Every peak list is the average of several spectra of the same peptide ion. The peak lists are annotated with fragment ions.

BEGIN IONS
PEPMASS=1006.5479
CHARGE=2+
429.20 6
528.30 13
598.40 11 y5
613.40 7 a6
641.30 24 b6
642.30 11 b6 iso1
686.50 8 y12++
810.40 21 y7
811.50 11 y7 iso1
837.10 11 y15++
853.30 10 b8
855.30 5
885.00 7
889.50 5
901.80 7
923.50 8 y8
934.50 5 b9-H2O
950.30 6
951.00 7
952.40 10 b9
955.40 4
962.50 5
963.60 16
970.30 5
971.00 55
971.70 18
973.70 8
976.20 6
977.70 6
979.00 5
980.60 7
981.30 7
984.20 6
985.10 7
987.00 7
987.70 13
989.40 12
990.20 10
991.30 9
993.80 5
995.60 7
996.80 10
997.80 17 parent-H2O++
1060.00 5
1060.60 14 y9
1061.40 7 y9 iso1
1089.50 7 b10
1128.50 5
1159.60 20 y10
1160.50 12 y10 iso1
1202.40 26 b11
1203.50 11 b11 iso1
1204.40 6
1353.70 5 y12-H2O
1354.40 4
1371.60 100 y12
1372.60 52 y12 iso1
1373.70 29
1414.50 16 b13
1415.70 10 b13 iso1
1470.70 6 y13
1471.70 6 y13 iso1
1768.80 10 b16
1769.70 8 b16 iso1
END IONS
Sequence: IPEMAVPDVHLPDIQLPK, 0.99
Matched intensity: 58%
Bond coverage: 9 of 17
From protein: Periaxin (Prx, Q63425)
Organism: Rattus norvegicus

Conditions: Sample species: Rattus norvegicus. MS2 fragmentation method: CID. Fragment masses are of low resolution, good to about 0.5 m/z.